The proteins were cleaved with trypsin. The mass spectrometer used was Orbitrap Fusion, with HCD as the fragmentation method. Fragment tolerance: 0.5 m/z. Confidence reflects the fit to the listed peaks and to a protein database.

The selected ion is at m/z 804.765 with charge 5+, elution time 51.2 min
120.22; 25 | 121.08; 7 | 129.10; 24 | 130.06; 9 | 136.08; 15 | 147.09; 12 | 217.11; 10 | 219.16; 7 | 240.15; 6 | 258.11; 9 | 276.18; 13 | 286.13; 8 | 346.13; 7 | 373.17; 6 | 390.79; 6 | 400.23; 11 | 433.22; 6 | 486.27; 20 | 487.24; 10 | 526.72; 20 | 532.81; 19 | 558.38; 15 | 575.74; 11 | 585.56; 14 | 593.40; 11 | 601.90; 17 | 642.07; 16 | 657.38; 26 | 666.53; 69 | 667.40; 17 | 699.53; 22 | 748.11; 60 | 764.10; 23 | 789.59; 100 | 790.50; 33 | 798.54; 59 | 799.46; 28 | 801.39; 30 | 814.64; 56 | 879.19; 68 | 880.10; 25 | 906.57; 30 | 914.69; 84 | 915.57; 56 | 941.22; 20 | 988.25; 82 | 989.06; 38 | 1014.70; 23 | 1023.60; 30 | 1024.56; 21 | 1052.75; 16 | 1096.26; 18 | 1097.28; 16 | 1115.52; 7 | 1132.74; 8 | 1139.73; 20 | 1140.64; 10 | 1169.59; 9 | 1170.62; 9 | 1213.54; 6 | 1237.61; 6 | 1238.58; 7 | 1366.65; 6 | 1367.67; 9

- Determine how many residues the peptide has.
  35 residues in total.

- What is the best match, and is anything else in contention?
  * RTDSTHSSNESEYTFSSEFAETEDIAPRTEEPIEK - 0.99

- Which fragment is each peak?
  120.22 = immonium F | 129.10 = a1 or y1-H2O | 136.08 = immonium Y | 147.09 = y1 | 240.15 = b2-H2O | 258.11 = b2 | 276.18 = y2 | 373.17 = b3 | 486.27 = y4 | 558.38 = b10 2+ | 585.56 = y10 2+ | 601.90 = b11 2+ | 642.07 = y11 2+ | 666.53 = b12 2+ | 699.53 = y12 2+ | 748.11 = b13 2+ | 764.10 = y13 2+ | 798.54 = b14 2+ or b21 3+ | 801.39 = prec-H2O 5+ | 814.64 = y14 2+ | 879.19 = y15 2+ | 914.69 = y16 2+ | 988.25 = y17 2+ | 1014.70 = b18-H2O 2+ | 1023.60 = b18 2+ | 1052.75 = y18 2+ | 1096.26 = y19 2+ | 1115.52 = b10 | 1132.74 = b20 2+ | 1139.73 = y20 2+ | 1169.59 = y10 | 1213.54 = y21 2+ | 1238.58 = b22-H2O 2+

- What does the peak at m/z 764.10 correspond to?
  The annotation at m/z 764.10 is y13 2+, which stands for the last 13 residues (EDIAPRTEEPIEK), charge 2+.

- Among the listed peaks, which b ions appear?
  b2, b3, b10, b11, b12, b13, b18 and b20.